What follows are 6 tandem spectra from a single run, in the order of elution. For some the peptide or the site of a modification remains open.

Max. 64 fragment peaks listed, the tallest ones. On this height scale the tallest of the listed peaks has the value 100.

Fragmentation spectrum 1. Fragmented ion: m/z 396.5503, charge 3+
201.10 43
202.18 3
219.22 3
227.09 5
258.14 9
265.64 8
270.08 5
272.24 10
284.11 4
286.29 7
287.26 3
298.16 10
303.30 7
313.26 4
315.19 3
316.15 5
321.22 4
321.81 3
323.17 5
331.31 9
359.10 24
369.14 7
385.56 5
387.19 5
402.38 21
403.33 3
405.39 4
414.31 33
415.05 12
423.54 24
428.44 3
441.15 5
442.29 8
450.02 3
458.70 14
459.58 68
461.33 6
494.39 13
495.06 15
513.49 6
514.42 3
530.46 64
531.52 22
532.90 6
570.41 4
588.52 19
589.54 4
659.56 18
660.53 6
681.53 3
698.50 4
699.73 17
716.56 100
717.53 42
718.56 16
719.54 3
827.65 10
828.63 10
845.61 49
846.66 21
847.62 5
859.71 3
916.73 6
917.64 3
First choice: SLAAEGEAGVRK [99%]
Elemental formula: C49H86N16O18; Bond coverage: 8 of 11; Measured neutral mass: 1186.629 Da; Termini: one end was not made by the enzyme; Order not fixed by the main ion series: S1-L2, A8-G9, R11-K12
Annotated peaks:
201.10 43 b2
202.18 3 ?
219.22 3 ?
227.09 5 ?
258.14 9 ?
265.64 8 ?
270.08 5 ?
272.24 10 b3
284.11 4 ?
286.29 7 y2-17
287.26 3 ?
298.16 10 ?
303.30 7 y2
313.26 4 ?
315.19 3 ?
316.15 5 ?
321.22 4 ?
321.81 3 ?
323.17 5 ?
331.31 9 ?
359.10 24 y7^2+
369.14 7 ?
385.56 5 ?
387.19 5 ?
402.38 21 y3
403.33 3 y3 iso1
405.39 4 ?
414.31 33 y8-18^2+
415.05 12 ?
423.54 24 y8^2+
428.44 3 ?
441.15 5 ?
442.29 8 ?
450.02 3 ?
458.70 14 y9^2+
459.58 68 ?
461.33 6 ?
494.39 13 y10^2+
495.06 15 ?
513.49 6 ?
514.42 3 ?
530.46 64 y5
531.52 22 y5 iso1
532.90 6 ?
570.41 4 ?
588.52 19 ?
589.54 4 ?
659.56 18 y6
660.53 6 y6 iso1
681.53 3 ?
698.50 4 y7-18
699.73 17 ?
716.56 100 y7
717.53 42 y7 iso1
718.56 16 ?
719.54 3 ?
827.65 10 ?
828.63 10 ?
845.61 49 y8
846.66 21 y8 iso1
847.62 5 ?
859.71 3 ?
916.73 6 y9
917.64 3 y9 iso1

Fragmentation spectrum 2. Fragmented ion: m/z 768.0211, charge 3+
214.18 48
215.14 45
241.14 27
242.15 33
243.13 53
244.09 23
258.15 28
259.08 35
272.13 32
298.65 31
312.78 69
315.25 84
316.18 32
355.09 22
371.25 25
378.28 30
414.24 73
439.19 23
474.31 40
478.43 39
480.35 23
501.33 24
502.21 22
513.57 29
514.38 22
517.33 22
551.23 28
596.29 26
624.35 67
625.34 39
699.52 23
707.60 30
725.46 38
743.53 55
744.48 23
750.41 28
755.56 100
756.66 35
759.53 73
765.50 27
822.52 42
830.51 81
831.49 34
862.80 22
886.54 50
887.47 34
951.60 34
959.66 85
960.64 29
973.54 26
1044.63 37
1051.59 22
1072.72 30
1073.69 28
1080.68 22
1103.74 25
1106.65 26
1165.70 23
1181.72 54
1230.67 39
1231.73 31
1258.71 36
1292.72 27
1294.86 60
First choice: M[Oxidation]GINPIMMS[Dehydrated]AGELESGNAGEPAK [65%]; else MGINPIM[Oxidation]MS[Dehydrated]AGELESGNAGEPAK [5%]
Measured neutral mass: 2301.041 Da
Annotated peaks, assuming the first:
214.18 48 ?
215.14 45 ?
241.14 27 ?
242.15 33 ?
243.13 53 ?
244.09 23 ?
258.15 28 ?
259.08 35 ?
272.13 32 ?
298.65 31 ?
312.78 69 ?
315.25 84 y3
316.18 32 ?
355.09 22 ?
371.25 25 ?
378.28 30 ?
414.24 73 ?
439.19 23 ?
474.31 40 ?
478.43 39 ?
480.35 23 y10^2+
501.33 24 y5 or a5
502.21 22 ?
513.57 29 ?
514.38 22 ?
517.33 22 ?
551.23 28 b11^2+
596.29 26 ?
624.35 67 ?
625.34 39 ?
699.52 23 ?
707.60 30 ?
725.46 38 ?
743.53 55 y8
744.48 23 y8 iso1
750.41 28 ?
755.56 100 ?
756.66 35 ?
759.53 73 ?
765.50 27 y16^2+
822.52 42 ?
830.51 81 y9
831.49 34 y9 iso1
862.80 22 ?
886.54 50 b8-18
887.47 34 b8-18 iso1
951.60 34 ?
959.66 85 y10
960.64 29 y10 iso1
973.54 26 b9
1044.63 37 b10
1051.59 22 ?
1072.72 30 y11
1073.69 28 ?
1080.68 22 ?
1103.74 25 ?
1106.65 26 ?
1165.70 23 ?
1181.72 54 ?
1230.67 39 b12
1231.73 31 b12 iso1
1258.71 36 y13
1292.72 27 ?
1294.86 60 ?

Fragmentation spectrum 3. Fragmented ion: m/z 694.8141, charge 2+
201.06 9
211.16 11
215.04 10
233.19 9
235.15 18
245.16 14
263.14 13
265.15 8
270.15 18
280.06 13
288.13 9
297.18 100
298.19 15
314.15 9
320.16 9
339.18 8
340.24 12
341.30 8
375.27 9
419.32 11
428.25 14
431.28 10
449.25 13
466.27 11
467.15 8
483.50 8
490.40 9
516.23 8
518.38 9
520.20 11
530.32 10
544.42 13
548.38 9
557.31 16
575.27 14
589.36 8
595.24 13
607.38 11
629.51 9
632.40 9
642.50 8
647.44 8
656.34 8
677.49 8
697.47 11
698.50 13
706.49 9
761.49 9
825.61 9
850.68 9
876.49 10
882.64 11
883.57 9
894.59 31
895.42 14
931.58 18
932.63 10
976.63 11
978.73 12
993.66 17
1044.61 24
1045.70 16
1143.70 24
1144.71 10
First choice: SSLSAEGFDVVYD [99%]
Elemental formula: C61H89N13O24; Bond coverage: 7 of 12; Measured neutral mass: 1387.614 Da; Termini: one end was not made by the enzyme; Order not fixed by the main ion series: S1-L3, A5-E6, F8-D9, Y12-D13
Annotated peaks:
201.06 9 ?
211.16 11 ?
215.04 10 ?
233.19 9 ?
235.15 18 ?
245.16 14 ?
263.14 13 ?
265.15 8 ?
270.15 18 b3-18
280.06 13 ?
288.13 9 b3
297.18 100 y2
298.19 15 ?
314.15 9 ?
320.16 9 ?
339.18 8 ?
340.24 12 ?
341.30 8 ?
375.27 9 b4
419.32 11 ?
428.25 14 b5-18
431.28 10 ?
449.25 13 ?
466.27 11 ?
467.15 8 ?
483.50 8 ?
490.40 9 ?
516.23 8 ?
518.38 9 ?
520.20 11 ?
530.32 10 ?
544.42 13 ?
548.38 9 ?
557.31 16 b6-18
575.27 14 b6
589.36 8 ?
595.24 13 ?
607.38 11 ?
629.51 9 ?
632.40 9 b7
642.50 8 ?
647.44 8 ?
656.34 8 ?
677.49 8 ?
697.47 11 ?
698.50 13 ?
706.49 9 ?
761.49 9 b8-18
825.61 9 ?
850.68 9 ?
876.49 10 b9-18
882.64 11 ?
883.57 9 ?
894.59 31 b9
895.42 14 b9 iso1
931.58 18 ?
932.63 10 ?
976.63 11 ?
978.73 12 ?
993.66 17 b10
1044.61 24 ?
1045.70 16 ?
1143.70 24 ?
1144.71 10 ?

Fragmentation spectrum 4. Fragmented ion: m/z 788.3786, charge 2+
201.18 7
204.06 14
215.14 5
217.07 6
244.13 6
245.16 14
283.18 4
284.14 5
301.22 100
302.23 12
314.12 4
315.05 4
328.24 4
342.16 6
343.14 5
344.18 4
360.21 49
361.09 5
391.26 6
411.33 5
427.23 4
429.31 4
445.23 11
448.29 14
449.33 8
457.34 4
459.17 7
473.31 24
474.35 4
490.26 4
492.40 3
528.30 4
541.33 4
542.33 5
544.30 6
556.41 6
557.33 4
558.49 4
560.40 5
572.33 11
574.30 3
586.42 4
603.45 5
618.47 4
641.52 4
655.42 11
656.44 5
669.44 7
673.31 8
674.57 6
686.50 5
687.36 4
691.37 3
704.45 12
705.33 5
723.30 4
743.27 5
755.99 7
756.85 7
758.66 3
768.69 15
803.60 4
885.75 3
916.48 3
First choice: DEDIVTLVDQFPGQ [99%]
Elemental formula: C69H106N16O26; Bond coverage: 9 of 13; Measured neutral mass: 1574.743 Da; Termini: one end was not made by the enzyme; Order not fixed by the main ion series: D1-E2, L7-V8, D9-Q10, G13-Q14
Annotated peaks:
201.18 7 ?
204.06 14 y2
215.14 5 ?
217.07 6 a2
244.13 6 ?
245.16 14 b2
283.18 4 y3-18
284.14 5 y3-17
301.22 100 y3
302.23 12 ?
314.12 4 ?
315.05 4 ?
328.24 4 ?
342.16 6 b3-18
343.14 5 ?
344.18 4 ?
360.21 49 b3
361.09 5 b3 iso1
391.26 6 ?
411.33 5 ?
427.23 4 ?
429.31 4 ?
445.23 11 a4
448.29 14 y4
449.33 8 ?
457.34 4 ?
459.17 7 ?
473.31 24 b4
474.35 4 b4 iso1
490.26 4 ?
492.40 3 ?
528.30 4 ?
541.33 4 ?
542.33 5 ?
544.30 6 a5
556.41 6 ?
557.33 4 ?
558.49 4 ?
560.40 5 ?
572.33 11 b5
574.30 3 ?
586.42 4 ?
603.45 5 ?
618.47 4 ?
641.52 4 ?
655.42 11 b6-18
656.44 5 b6-18 iso1
669.44 7 ?
673.31 8 b6
674.57 6 ?
686.50 5 ?
687.36 4 ?
691.37 3 y6
704.45 12 ?
705.33 5 ?
723.30 4 ?
743.27 5 ?
755.99 7 ?
756.85 7 ?
758.66 3 ?
768.69 15 ?
803.60 4 ?
885.75 3 ?
916.48 3 ?

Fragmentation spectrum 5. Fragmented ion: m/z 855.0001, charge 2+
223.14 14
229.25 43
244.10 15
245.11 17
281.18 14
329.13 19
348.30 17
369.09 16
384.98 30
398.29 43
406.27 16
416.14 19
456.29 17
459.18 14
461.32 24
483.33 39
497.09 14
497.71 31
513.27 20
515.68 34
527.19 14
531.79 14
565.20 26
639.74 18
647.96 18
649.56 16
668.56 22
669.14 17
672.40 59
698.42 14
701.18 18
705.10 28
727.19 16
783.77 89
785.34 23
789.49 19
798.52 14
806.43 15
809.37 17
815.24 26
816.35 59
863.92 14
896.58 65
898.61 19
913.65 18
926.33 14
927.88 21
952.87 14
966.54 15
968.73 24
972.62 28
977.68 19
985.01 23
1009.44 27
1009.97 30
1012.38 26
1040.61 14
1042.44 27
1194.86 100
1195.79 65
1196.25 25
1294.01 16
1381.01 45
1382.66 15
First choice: SLQSVGQIIGEVLRPL [99%]
Elemental formula: C76H133N21O23; Bond coverage: 7 of 15; Measured neutral mass: 1707.986 Da; Termini: one end was not made by the enzyme; Order not fixed by the main ion series: S1-Q3, G6-Q7, G10-R14, P15-L16
Annotated peaks:
223.14 14 ?
229.25 43 y2
244.10 15 ?
245.11 17 ?
281.18 14 ?
329.13 19 b3
348.30 17 ?
369.09 16 ?
384.98 30 ?
398.29 43 b4-18
406.27 16 ?
416.14 19 b4
456.29 17 ?
459.18 14 ?
461.32 24 ?
483.33 39 ?
497.09 14 ?
497.71 31 ?
513.27 20 ?
515.68 34 b5
527.19 14 ?
531.79 14 ?
565.20 26 ?
639.74 18 ?
647.96 18 ?
649.56 16 ?
668.56 22 ?
669.14 17 ?
672.40 59 a7
698.42 14 ?
701.18 18 ?
705.10 28 ?
727.19 16 ?
783.77 89 y7
785.34 23 ?
789.49 19 ?
798.52 14 ?
806.43 15 ?
809.37 17 ?
815.24 26 ?
816.35 59 ?
863.92 14 ?
896.58 65 y8
898.61 19 ?
913.65 18 ?
926.33 14 ?
927.88 21 ?
952.87 14 ?
966.54 15 ?
968.73 24 ?
972.62 28 ?
977.68 19 ?
985.01 23 ?
1009.44 27 ?
1009.97 30 y9
1012.38 26 ?
1040.61 14 ?
1042.44 27 ?
1194.86 100 y11
1195.79 65 y11 iso1
1196.25 25 ?
1294.01 16 y12
1381.01 45 y13
1382.66 15 ?

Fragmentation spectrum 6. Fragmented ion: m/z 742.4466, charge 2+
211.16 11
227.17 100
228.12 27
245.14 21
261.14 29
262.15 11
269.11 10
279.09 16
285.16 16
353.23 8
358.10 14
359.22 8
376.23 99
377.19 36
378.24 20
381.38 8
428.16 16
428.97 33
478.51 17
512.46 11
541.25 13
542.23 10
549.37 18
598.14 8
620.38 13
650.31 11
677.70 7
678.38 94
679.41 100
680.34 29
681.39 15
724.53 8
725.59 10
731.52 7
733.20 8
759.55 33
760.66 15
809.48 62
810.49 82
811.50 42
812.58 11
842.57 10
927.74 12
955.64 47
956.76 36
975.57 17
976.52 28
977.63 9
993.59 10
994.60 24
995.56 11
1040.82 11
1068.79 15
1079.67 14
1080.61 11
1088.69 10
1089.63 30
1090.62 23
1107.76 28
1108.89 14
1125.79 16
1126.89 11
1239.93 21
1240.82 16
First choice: LPPGPSPLPVIGNLL [75%]
Measured neutral mass: 1482.879 Da
Annotated peaks:
211.16 11 b2
227.17 100 y2-18
228.12 27 ?
245.14 21 y2
261.14 29 ?
262.15 11 ?
269.11 10 ?
279.09 16 ?
285.16 16 ?
353.23 8 ?
358.10 14 ?
359.22 8 ?
376.23 99 ?
377.19 36 ?
378.24 20 ?
381.38 8 ?
428.16 16 ?
428.97 33 ?
478.51 17 ?
512.46 11 ?
541.25 13 ?
542.23 10 ?
549.37 18 b6
598.14 8 ?
620.38 13 ?
650.31 11 ?
677.70 7 ?
678.38 94 ?
679.41 100 ?
680.34 29 ?
681.39 15 ?
724.53 8 ?
725.59 10 y7
731.52 7 a8
733.20 8 ?
759.55 33 b8
760.66 15 b8 iso1
809.48 62 ?
810.49 82 ?
811.50 42 ?
812.58 11 ?
842.57 10 ?
927.74 12 ?
955.64 47 b10
956.76 36 b10 iso1
975.57 17 ?
976.52 28 ?
977.63 9 ?
993.59 10 ?
994.60 24 ?
995.56 11 ?
1040.82 11 ?
1068.79 15 b11
1079.67 14 ?
1080.61 11 ?
1088.69 10 ?
1089.63 30 ?
1090.62 23 ?
1107.76 28 b12-18
1108.89 14 b12-18 iso1
1125.79 16 b12
1126.89 11 b12 iso1
1239.93 21 ?
1240.82 16 ?

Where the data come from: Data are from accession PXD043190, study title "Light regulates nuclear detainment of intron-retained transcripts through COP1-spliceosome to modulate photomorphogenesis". Sample organism: Arabidopsis thaliana. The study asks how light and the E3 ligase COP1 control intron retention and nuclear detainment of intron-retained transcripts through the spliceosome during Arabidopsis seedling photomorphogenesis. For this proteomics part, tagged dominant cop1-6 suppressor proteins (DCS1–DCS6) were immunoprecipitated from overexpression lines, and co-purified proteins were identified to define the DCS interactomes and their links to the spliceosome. Sample conditions: genotype: DCS4 overexpression (Flag tag); treatment: immunoprecipitation bait DCS4 (Flag tag). The protease used was trypsin. Precursors were fragmented using HCD; instrument: Orbitrap Fusion. Fragment tolerance: 0.5 m/z.